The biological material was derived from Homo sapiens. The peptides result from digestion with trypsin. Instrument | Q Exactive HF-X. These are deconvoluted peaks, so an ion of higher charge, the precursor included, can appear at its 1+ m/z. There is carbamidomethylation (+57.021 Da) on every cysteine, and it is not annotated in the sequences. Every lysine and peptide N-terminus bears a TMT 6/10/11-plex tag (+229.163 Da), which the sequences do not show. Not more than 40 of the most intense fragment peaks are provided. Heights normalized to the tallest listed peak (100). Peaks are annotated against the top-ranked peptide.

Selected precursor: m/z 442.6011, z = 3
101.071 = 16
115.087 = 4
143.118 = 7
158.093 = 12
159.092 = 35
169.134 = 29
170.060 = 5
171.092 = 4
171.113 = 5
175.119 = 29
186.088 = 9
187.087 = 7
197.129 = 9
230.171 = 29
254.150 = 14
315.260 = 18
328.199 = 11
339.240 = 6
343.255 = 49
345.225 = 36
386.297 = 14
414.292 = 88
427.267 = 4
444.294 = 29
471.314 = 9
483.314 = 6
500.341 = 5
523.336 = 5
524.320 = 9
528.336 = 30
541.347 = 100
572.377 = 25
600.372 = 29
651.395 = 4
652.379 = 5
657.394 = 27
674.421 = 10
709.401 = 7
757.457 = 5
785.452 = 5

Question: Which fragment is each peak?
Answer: 175.119 = y1 +R, 345.225 = y3 +GL, 444.294 = y4 +V, 541.347 = y5 +P, 343.255 = b1 +L, 414.292 = b2 +A, 600.372 = b3 +W, 657.394 = b4 +G, 785.452 = b5 +Q, 158.093 = y1-NH3, 328.199 = y3-NH3, 427.267 = y4-NH3, 524.320 = y5-NH3, 652.379 = y6-NH3, 709.401 = y7-NH3, 315.260 = a1, 386.297 = a2, 572.377 = a3, 757.457 = a5, 143.118 = internal GL-CO, 169.134 = internal PV-CO, 171.113 = internal GL, 186.088 = internal GQ, 197.129 = internal PV, 254.150 = internal PVG, 101.071 = immonium Q, 159.092 = immonium W, 230.171 = intact tag

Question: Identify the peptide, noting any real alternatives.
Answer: LAWGQPVGLR - 0.99

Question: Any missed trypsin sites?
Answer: No missed sites.

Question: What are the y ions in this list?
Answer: y1, y3, y4 and y5.